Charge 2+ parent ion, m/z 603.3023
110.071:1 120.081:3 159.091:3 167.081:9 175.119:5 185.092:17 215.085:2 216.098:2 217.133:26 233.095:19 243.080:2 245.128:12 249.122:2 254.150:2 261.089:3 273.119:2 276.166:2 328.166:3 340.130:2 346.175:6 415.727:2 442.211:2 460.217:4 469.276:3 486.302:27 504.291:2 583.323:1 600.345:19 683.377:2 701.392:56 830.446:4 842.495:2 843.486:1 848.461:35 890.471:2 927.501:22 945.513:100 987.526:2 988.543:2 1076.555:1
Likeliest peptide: EMPFTNPLTR
Confidence in the match: 99%
Modifications: none; Calculated monoisotopic mass: 1204.5910 Da; Precursor error: -0.8 ppm; Intensity explained: 88%; Bond coverage: 8 of 9; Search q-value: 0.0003; Residues the ladder does not order: P7-L8
Fragment matches:
mz,ion
120.081,Imm-F
175.119,y1
216.098,internal TN
217.133,internal PF-CO
233.095,a2
243.080,b2-H2O
245.128,internal PF
249.122,internal FT
261.089,b2
276.166,y2
328.166,internal PFT-H2O
340.130,b3-H2O
346.175,internal PFT
415.727,y7-H2O++
460.217,internal PFTN
469.276,y4-NH3
486.302,y4
583.323,y5-NH3
600.345,y5
683.377,y6-H2O
701.392,y6
830.446,y7-H2O
848.461,y7
927.501,y8-H2O
945.513,y8
1076.555,y9

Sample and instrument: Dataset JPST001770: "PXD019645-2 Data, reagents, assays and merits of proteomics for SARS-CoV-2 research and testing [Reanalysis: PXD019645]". Digestion: trypsin. MS instrument: Orbitrap Fusion Lumos.